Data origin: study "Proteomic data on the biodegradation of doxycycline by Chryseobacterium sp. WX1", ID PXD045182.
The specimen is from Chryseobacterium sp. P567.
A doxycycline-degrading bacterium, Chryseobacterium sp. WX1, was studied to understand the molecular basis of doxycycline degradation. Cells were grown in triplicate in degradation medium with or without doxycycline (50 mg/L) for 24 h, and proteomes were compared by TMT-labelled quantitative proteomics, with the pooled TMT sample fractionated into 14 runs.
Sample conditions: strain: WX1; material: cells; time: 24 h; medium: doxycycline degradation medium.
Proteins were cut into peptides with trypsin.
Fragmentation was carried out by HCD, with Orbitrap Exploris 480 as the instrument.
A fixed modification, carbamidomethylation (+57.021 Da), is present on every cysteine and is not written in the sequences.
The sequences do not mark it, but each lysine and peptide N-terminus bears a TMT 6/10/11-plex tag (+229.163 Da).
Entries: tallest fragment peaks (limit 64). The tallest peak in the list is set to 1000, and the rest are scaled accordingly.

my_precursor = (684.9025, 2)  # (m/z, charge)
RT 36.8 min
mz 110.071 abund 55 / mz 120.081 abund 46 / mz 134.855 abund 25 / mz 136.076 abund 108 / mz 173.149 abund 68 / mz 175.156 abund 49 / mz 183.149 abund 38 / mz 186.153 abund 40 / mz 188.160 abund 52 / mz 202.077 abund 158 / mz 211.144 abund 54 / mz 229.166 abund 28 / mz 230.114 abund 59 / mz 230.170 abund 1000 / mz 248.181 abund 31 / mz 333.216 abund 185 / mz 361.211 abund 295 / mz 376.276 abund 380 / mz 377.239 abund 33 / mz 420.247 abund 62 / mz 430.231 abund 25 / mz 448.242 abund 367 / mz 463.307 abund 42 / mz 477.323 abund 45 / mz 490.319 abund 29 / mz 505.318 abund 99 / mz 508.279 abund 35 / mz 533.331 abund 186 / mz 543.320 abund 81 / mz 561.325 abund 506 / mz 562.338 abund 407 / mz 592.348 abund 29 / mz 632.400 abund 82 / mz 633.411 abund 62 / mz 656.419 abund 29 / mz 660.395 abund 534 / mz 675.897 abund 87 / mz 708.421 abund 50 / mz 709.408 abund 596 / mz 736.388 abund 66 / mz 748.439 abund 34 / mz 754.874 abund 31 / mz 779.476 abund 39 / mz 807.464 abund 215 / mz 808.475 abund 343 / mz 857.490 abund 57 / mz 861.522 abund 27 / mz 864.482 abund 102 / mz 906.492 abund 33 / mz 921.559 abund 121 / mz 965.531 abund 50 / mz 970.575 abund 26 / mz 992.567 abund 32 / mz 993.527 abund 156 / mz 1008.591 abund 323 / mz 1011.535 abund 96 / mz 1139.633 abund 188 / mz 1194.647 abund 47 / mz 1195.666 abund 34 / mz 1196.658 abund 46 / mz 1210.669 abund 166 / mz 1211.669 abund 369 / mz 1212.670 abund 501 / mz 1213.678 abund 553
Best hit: MSLVFGEK
Estimated confidence: confident
Monoisotopic mass: 1367.7889 Da; Share of listed intensity explained: 64%; Backbone bonds with an ion: 7 of 7; Neutral mass: 1367.790 Da; Termini: one end was not made by the enzyme; Residues the ladder does not order: none
Annotation:
ion	m/z
intact tag	230.170
y4	709.408
b4	660.395
b3	561.325
y3	562.338
y1	376.276
b2	448.242
y5	808.475
y7	1008.591
b1	361.211
b5	807.464
a3	533.331
a1	333.216
b7	993.527
y6	921.559
b6	864.482
y2	505.318
p-18^2+	675.897
a4	632.400
b3-18	543.320
a2	420.247
a7	965.531
imm(F)	120.081
b2-18	430.231